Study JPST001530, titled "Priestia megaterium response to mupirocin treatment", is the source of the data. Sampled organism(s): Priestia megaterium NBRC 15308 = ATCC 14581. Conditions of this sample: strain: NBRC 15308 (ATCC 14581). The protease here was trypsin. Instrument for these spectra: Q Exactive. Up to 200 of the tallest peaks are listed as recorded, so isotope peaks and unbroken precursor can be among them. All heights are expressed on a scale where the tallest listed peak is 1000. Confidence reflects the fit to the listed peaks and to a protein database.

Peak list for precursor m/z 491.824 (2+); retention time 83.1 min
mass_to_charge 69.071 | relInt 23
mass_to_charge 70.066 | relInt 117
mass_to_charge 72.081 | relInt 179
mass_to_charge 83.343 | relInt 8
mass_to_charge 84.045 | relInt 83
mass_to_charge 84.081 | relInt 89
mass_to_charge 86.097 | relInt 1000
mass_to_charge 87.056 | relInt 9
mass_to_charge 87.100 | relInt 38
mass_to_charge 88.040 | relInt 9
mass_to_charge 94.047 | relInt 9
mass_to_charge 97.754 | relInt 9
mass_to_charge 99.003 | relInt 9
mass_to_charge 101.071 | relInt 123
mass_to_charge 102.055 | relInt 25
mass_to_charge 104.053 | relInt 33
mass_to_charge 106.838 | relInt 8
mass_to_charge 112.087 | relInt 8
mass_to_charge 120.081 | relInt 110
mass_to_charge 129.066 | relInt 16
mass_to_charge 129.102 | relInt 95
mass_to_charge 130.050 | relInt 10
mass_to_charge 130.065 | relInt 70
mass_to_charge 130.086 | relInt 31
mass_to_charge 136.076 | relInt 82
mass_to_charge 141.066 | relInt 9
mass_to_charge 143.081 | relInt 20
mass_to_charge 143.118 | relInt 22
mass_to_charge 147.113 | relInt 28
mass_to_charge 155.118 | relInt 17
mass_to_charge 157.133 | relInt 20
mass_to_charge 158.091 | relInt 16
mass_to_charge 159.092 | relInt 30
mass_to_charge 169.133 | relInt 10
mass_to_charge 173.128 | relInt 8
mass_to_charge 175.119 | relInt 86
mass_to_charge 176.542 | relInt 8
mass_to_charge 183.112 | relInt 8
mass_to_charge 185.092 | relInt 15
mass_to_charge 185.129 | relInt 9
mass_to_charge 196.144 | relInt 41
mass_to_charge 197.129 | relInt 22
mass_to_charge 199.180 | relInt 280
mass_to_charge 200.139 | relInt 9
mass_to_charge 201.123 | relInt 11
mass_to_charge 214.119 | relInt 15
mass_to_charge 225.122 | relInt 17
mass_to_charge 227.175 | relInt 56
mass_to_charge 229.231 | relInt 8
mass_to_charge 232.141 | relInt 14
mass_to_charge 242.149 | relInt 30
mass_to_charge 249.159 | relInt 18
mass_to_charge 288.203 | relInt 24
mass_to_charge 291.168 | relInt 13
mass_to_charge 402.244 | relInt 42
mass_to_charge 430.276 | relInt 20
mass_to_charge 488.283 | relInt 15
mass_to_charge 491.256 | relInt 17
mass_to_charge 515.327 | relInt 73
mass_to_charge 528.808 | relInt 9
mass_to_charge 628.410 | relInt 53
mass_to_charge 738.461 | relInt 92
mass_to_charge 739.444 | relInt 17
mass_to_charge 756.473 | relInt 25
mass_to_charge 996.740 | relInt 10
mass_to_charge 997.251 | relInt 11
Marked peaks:
175.12: y1
288.20: y2
402.24: y3
515.33: y4
628.41: y5
756.47: y6
227.18: b2
158.09: y1-NH3
739.44: y6-NH3
199.18: a2
242.15: LQ internal
84.05: Q-NH3 immonium
86.10: L/I immonium
87.06: N immonium
101.07: Q immonium
112.09: R-NH3 immonium
87.10: L/I immonium M+1
Hits:
1. LLQLLNLR, 99%
Modified residues: none
Elemental formula: C45H83N13O11
Monoisotopic mass: 981.6335 Da
Share of listed intensity explained: 57%
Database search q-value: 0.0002
Protein: ATP phosphoribosyltransferase regulatory subunit (hisZ, A0A0B6AV11)
Residues: 171-178
Protein's organism: Priestia megaterium
Residues whose order the peaks leave open: none